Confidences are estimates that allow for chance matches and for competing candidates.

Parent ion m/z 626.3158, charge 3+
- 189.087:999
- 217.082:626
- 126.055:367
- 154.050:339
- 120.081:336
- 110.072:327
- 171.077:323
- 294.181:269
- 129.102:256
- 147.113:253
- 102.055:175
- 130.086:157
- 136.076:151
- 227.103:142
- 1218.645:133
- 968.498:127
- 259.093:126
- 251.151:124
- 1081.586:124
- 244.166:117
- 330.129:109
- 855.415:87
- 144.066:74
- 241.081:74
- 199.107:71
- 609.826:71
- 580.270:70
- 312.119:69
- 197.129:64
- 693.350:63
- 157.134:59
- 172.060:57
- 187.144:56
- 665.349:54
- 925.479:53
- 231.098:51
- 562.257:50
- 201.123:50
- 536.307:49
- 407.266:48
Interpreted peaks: y1 = 147.113, y2 = 294.181, y3 = 407.266, y4 = 536.307, y5 = 665.349, y6 = 855.415, y7 = 968.498, y8 = 1081.586, y9 = 1218.645, y9^2+ = 609.826, b2 = 217.082, y1-H2O = 129.102, y1-NH3 = 130.086, a2 = 189.087, internal EE-CO = 231.098, internal EE-H2O = 241.081, internal IH = 251.151, internal EE = 259.093, internal EEA-H2O = 312.119, internal EEA = 330.129, Imm-E = 102.055, Imm-H = 110.072, Imm-F = 120.081
What it could be:
#1 SEEEAIHLLW[+3.9949]EEIFK: 90%
Molecular formula: C86H129N19O28; Calculated mass: 1875.9254 Da; Bond coverage: 10 of 14; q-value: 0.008; From protein: Aminopeptidase AmpS (ampS, P39762); Position in protein: 161-175; Order not fixed by the main ion series: S1-E2, E3-I6

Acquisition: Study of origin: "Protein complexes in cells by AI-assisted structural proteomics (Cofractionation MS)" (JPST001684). Organism(s): Bacillus subtilis subsp. subtilis str. 168. Experimental condition: strain: 168. Proteins were digested with trypsin. Note that the instrument was Q Exactive.